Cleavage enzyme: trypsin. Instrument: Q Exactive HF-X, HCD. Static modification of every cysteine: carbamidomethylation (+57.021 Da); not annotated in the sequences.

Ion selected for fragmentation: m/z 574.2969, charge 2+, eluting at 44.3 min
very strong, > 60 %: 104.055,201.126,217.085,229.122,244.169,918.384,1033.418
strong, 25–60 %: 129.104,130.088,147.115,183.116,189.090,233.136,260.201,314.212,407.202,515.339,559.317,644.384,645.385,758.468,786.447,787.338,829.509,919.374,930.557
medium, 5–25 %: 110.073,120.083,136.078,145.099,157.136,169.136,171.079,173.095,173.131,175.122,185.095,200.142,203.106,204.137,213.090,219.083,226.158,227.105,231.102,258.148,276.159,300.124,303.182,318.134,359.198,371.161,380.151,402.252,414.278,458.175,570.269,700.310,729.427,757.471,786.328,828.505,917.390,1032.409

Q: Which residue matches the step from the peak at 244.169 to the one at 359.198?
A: Difference 115.029, in line with aspartate (D) (residue mass 115.027).

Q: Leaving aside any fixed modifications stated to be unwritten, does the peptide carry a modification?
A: Nope.

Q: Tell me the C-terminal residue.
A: K = lysine.

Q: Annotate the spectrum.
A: 104.055 = immonium M, 129.104 = y1-H2O, 130.088 = y1-NH3, 147.115 = y1, 203.106 = a2, 213.090 = b2-H2O, 226.158 = y2-H2O, 231.102 = b2, 244.169 = y2, 258.148 = int(GIS), 314.212 = int(ISL), 359.198 = y3, 458.175 = b5-H2O, 559.317 = y5, 729.427 = y7, 786.447 = y8

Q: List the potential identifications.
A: ETMGGISLDPK (0.99)

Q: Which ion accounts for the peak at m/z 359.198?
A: At m/z 359.198 the ion is y3, which denotes the last 3 residues (DPK), charge 1+.

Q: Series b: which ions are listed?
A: b2.

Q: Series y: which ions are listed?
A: y1, y2, y3, y5, y7 and y8.

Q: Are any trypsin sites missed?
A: The peptide contains none.